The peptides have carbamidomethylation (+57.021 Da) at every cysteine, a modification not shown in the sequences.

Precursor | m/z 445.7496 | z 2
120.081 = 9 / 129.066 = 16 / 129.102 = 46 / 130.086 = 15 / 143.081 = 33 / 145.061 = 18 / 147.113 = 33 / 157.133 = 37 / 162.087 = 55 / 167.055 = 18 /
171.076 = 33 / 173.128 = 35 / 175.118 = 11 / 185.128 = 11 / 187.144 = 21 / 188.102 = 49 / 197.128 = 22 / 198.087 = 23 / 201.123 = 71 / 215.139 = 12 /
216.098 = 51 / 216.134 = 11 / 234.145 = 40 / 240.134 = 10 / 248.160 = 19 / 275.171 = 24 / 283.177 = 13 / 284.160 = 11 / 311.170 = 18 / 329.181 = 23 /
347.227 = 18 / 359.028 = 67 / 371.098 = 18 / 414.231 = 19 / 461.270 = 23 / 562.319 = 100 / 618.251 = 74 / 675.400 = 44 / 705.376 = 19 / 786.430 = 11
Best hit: NTITNLSK, 99%
Modified residues: none | Backbone bonds with an ion: 6 of 7 | Protein's organism: Mus musculus | Observed mass: 889.485 Da | Residues whose order the peaks leave open: N1-T2
Fragment ions: 129.102 (y1-H2O), 130.086 (y1-NH3), 147.113 (y1), 188.102 (a2), 198.087 (b2-H2O), 216.098 (b2), 216.134 (y2-H2O), 234.145 (y2), 311.170 (b3-H2O), 329.181 (b3), 347.227 (y3), 461.270 (y4), 562.319 (y5), 675.400 (y6)

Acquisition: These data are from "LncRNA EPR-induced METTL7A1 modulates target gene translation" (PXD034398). The sample analysed here came from Mus musculus. Protease used: trypsin. Data were collected on Q Exactive.